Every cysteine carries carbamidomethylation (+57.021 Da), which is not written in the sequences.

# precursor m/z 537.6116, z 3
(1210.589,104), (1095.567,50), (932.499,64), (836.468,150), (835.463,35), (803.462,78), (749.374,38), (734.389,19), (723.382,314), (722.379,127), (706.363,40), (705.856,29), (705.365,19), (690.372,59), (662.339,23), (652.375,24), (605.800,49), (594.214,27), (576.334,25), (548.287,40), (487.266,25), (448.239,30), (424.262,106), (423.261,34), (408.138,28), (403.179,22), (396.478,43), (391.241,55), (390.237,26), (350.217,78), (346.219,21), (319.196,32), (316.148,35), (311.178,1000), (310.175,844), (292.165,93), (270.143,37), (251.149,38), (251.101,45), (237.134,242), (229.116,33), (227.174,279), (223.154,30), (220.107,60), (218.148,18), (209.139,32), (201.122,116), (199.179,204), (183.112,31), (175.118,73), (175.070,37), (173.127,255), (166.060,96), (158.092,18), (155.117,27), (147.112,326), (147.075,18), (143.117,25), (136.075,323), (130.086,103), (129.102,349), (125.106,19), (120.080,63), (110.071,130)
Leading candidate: LSSIDYELNKETAK (very strong, 99%)
Formula: C70H115N17O26 | Theoretical neutral mass: 1609.8199 Da | Intensity explained: 34% | Cleavages seen: 13 of 13 | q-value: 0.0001 | Neutral mass: 1609.813 Da | Stretches of unproven order: none
Fragment matches: 129.102 (y(1)-H2O) | 147.112 (y(1)) | 136.075 (imm. Y) | 173.127 (a(2)) | 201.122 (b(2)) | 1210.589 (y(10)) | 130.086 (y(1)-NH3) | 803.462 (y(7)) | 932.499 (y(8)) | 690.372 (y(6)) | 1095.567 (y(9)) | 605.800 (y(10)^2+) | 548.287 (y(9)^2+) | 706.363 (y(12)^2+ iso1) | 749.374 (y(13)^2+) | 270.143 (b(3)-H2O) | 316.148 (int(SID)) | 319.196 (y(3)) | 183.112 (b(2)-H2O) | 448.239 (y(4)) | 705.856 (y(12)^2+) | 408.138 (int(DYE)) | 576.334 (y(5)) | 662.339 (y(11)^2+) | 403.179 (int(SSID)) | 218.148 (y(2))

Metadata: The proteins were cleaved with trypsin. Instrument: Orbitrap Exploris 480 (fragmentation by HCD).